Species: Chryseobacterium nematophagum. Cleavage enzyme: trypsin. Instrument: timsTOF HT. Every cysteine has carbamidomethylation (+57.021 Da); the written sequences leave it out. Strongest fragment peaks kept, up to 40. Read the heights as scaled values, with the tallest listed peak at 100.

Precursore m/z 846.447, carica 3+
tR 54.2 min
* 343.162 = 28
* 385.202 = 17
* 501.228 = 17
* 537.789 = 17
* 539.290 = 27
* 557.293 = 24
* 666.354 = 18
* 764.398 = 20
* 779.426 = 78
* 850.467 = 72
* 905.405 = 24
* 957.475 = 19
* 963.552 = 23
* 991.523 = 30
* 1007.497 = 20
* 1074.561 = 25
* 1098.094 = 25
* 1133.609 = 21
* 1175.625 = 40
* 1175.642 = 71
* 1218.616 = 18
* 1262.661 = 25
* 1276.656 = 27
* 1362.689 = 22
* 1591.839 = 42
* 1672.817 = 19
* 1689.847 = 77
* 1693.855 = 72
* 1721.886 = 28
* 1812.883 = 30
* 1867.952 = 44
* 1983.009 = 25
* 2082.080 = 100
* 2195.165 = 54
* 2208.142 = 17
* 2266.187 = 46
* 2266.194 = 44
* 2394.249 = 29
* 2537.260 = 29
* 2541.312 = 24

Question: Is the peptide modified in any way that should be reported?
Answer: The answer is no.

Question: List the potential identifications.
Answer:
  AAEALTLFEKNSSPDLAIEYLNK (0.99)

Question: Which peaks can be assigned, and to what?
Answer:
ion	m/z
y18	2082.080
y6	779.426
y7	850.467
y19	2195.165
y20	2266.194
y16	1867.952
y14	1591.839
y10	1175.625
b4	343.162
b6-H2O	539.290
y11	1262.661
y19++	1098.094
b19-H2O	1983.009
b6	557.293
y8	963.552
b13	1362.689
y20++	1133.609
y5	666.354
b10++	537.789

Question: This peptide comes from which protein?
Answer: Tetratricopeptide repeat protein (D1631_17585, A0A3M7TKP4), residues 135 to 157 (not unique: other genes encoding it, 1).

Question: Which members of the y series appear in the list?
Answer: y5, y6, y7, y8, y10, y11, y14, y16, y18, y19 and y20.

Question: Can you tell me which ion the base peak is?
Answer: m/z 2082.080 = y18; the last 18 residues (TLFEKNSSPDLAIEYLNK), charge 1+.